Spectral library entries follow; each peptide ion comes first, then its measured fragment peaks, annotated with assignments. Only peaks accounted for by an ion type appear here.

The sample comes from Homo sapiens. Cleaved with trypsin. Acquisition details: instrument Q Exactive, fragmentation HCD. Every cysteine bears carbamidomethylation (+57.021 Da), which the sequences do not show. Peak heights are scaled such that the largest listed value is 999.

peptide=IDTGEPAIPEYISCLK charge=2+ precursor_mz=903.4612
129.103 159 y1-H2O
130.087 45 y1-NH3
136.077 95 immonium Y
141.103 61 int. PA-CO
147.113 84 y1
159.078 55 int. TG
169.099 200 int. PA
187.073 50 int. GE
201.126 60 a2
211.146 153 int. IP
217.085 66 int. DT
229.121 124 b2
274.122 49 int. CL
282.183 104 int. PAI
390.167 49 int. PEY
403.146 143 int. DTGE
503.248 50 int. IPEY
505.254 49 y8^2
507.265 131 y4
516.236 126 b5
620.341 59 y5
645.843 46 y11^2
779.388 54 b8-H2O
783.410 80 y6
797.401 109 b8
894.444 54 b9
1009.510 999 y8
1193.620 69 y10
1290.688 756 y11
Match confidence: 90%

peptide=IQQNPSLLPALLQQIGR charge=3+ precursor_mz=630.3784
141.103 98 int. PA-CO
169.099 244 int. PA
175.121 129 y1
199.183 108 int. LL-CO
201.126 75 int. SL
212.104 62 int. NP
227.179 124 int. LL
232.142 123 y2
242.153 124 b2
282.186 193 int. LPA
473.288 123 y4
484.261 136 b4
498.310 337 y9^2
584.316 58 y5-NH3
601.350 304 y5
650.334 113 b6-H2O
668.340 108 b6
714.435 364 y6
763.416 72 b7-H2O
764.405 143 b7-NH3
781.427 209 b7
827.515 236 y7
877.488 59 b8-NH3
894.518 148 b8
898.548 208 y8
995.614 999 y9
Match confidence: 99%